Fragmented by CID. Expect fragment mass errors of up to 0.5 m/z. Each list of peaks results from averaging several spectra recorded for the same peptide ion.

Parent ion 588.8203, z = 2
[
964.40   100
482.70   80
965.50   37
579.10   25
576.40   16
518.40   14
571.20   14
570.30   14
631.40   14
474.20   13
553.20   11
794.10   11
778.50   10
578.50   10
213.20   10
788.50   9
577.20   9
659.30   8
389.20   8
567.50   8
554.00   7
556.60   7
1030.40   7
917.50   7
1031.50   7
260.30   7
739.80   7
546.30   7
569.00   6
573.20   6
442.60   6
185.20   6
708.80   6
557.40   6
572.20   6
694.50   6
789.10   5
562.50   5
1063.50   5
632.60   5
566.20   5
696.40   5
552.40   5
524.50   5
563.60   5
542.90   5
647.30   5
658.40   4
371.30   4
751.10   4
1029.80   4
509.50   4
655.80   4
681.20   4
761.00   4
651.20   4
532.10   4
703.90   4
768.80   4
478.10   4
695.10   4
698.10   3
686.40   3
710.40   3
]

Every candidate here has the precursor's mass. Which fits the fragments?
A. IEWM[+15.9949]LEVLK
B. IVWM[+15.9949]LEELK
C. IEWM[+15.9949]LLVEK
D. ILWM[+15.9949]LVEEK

B = IVWM[+15.9949]LEELK. Compare the matched b and y ions: 6 for A, 15 for B, 4 for C and 3 for D.

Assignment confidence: 0.99
Matched peaks: a2 185.20, b2 213.20, y2 260.30, y3 389.20, y7++ 482.70, y4 518.40, b4 546.30, y5 631.40, y5 isotope 632.60, b5 659.30, y6 778.50, b6 788.50, b7 917.50, y7 964.40, y7 isotope 965.50, y8 1063.50